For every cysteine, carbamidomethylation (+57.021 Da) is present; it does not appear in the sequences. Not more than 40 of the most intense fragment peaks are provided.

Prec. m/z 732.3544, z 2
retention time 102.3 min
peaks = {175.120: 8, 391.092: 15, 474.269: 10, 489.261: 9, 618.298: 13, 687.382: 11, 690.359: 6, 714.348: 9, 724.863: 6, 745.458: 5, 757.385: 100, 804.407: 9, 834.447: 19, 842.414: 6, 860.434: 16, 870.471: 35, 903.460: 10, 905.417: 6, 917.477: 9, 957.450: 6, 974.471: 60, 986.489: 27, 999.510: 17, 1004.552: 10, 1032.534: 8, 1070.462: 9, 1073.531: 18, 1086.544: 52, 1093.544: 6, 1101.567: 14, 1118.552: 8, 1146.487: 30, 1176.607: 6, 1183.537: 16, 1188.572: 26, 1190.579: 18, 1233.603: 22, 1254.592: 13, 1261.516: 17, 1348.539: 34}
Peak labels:
y1 175.120
y6 757.385
y7 870.471
y8 999.510
y9 1086.544
y10 1233.603
Possible peptides:
* ETFSELPENLER (prob. 0.99)
Mods: none; Chemical formula: C63H98N16O24; Error: +0.2 ppm; Intensity explained: 33%; From protein: BSD domain-containing protein (BN1205_099480, A0A125YHZ6); Protein's organism: Toxoplasma gondii; Precursor neutral mass: 1462.694 Da

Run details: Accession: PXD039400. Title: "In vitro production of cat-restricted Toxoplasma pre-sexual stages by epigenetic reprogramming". Organisms in this study: Homo sapiens and Toxoplasma gondii RH. Sample conditions: strain: RH AP2XII-1 mAID / AP2XI-2 mAID; material: infected human foreskin fibroblast cells; genotype: AP2XII-1 and AP2XI-2 conditional double knockdown (auxin-inducible degron); treatment: indole-3-acetic acid (AP2 depletion); time: 48 h; medium: DMEM with 10% fetal bovine serum. Proteins were proteolysed with trypsin. For these measurements the instrument was Q Exactive HF.